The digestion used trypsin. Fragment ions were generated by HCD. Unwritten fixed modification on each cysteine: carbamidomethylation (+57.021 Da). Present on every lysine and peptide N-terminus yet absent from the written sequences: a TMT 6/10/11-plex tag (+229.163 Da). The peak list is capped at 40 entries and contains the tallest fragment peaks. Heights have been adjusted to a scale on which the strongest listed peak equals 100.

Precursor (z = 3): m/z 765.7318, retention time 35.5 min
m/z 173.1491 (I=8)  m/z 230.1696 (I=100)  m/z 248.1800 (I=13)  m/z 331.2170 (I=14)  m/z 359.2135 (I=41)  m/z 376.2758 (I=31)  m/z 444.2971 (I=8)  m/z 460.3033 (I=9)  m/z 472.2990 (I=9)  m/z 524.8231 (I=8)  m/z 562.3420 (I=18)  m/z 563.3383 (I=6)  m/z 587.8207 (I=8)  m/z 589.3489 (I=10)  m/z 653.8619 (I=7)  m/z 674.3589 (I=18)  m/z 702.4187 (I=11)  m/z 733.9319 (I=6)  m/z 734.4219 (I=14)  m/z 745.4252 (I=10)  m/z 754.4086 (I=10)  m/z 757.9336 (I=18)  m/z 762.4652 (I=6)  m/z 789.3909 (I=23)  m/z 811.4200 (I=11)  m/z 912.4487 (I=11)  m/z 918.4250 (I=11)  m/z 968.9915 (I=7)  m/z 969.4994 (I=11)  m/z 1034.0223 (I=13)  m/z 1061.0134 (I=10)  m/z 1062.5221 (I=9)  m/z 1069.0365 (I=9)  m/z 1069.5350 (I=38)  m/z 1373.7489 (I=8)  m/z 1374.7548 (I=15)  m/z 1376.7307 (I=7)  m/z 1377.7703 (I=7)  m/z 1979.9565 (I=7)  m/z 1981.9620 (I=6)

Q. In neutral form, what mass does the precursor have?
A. Mass (neutral) 2294.174 Da, computed as (m/z − 1.00728) × 3.

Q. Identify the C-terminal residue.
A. Lysine, i.e. K.

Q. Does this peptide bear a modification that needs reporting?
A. No, nothing to report.

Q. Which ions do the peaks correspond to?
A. 376.28 is y1 +K | 562.34 is y3 +GE | 460.30 is y4++ +K | 524.82 is y5++ +E | 589.35 is y6++ +E | 653.86 is y7++ +E | 1377.77 is y8 +A | 811.42 is y10++ +DE | 912.45 is y12++ +SD | 968.99 is y13++ +I | 359.21 is b1 +E | 472.30 is b2 +I | 674.36 is b4 +SD | 789.39 is b5 +D | 918.43 is b6 +E | 331.22 is a1 | 444.30 is a2 | 230.17 is whole tag | 969.50 is y13++ M+1

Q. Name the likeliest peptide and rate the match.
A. EISDDEAEEEKGEK
Estimated confidence: firm